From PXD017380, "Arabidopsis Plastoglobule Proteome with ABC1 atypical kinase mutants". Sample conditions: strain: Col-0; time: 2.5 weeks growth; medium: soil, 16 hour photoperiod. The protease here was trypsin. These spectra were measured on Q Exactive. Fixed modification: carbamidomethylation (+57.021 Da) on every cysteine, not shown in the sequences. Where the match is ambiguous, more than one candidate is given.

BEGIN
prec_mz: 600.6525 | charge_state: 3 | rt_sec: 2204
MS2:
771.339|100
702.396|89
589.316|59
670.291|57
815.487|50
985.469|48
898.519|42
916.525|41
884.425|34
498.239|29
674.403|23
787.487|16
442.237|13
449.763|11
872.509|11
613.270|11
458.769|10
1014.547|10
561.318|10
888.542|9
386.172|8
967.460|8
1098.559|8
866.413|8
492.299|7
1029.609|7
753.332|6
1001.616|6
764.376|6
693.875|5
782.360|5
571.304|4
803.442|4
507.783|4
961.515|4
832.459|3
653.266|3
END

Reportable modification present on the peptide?
No, there is none to report.

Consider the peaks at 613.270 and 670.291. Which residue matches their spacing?
The separation is 57.021, consistent with glycine (G) at residue mass 57.021.

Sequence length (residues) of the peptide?
The peptide is 16 residues long.

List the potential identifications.
1. RGDLFLLTLTGDGEHR - 99%

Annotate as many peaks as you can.
y(7)+ at 771.339, b(6)+ at 702.396, b(5)+ at 589.316, y(6)+ at 670.291, b(7)+ at 815.487, y(9)+ at 985.469, b(8)-H2O+ at 898.519, b(8)+ at 916.525, y(8)+ at 884.425, y(4)+ at 498.239, a(6)+ at 674.403, a(7)+ at 787.487, b(4)+ at 442.237, b(8)-H2O++ at 449.763, y(5)+ at 613.270, b(8)++ at 458.769, a(5)+ at 561.318, y(7)++ at 386.172, y(9)-H2O+ at 967.460, y(10)+ at 1098.559, y(8)-H2O+ at 866.413, b(9)+ at 1029.609, y(7)-H2O+ at 753.332, a(9)+ at 1001.616, b(5)-H2O+ at 571.304, y(6)-NH3+ at 653.266

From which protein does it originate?
Enoyl-CoA delta isomerase 2, peroxisomal (ECI2, O23299), residues 7 to 22 (not unique: other genes encoding it, 3).

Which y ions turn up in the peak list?
y4, y5, y6, y7, y8, y9 and y10.